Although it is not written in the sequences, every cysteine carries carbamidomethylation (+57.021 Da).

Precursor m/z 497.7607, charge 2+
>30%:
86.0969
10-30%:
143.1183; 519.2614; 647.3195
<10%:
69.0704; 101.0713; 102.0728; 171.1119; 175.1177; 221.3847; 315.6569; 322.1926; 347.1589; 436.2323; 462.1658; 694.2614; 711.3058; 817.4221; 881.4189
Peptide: IGIQM[Oxidation]NFR
Confidence: near certain, 99%
PTMs: oxidation on M5
Molecular formula: C43H71N13O12S
Precursor mass error: +0.3 ppm
Matched intensity: 84%
Cleavages seen: 5 of 7
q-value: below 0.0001
From protein: Aldehyde-alcohol dehydrogenase (adhE, A0A0H2ZM56)
Position in protein: 819-826
Neutral mass: 993.507 Da
Residues whose order the peaks leave open: I3-M5
Peak assignments: y1+ = 175.1177 | y2+ = 322.1926 | y3+ = 436.2323 | y7+ = 881.4189 | b2+ = 171.1119 | y4-CH4SO+ = 519.2614 | y5-CH4SO+ = 647.3195 | y7-CH4SO+ = 817.4221 | a2+ = 143.1183 | imm(L/I) = 86.0969 | imm(Q) = 101.0713

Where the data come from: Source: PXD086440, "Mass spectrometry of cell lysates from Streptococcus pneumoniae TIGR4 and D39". Species listed for the study: Streptococcus pneumoniae TIGR4 and Streptococcus pneumoniae D39. Experimental condition: strain: D39; genotype: wild type; material: cell lysate; extract: size-exclusion fractions 4-5, >10 kDa, SDS-PAGE band. The peptides come from proteins digested with trypsin. The instrument was Q Exactive HF.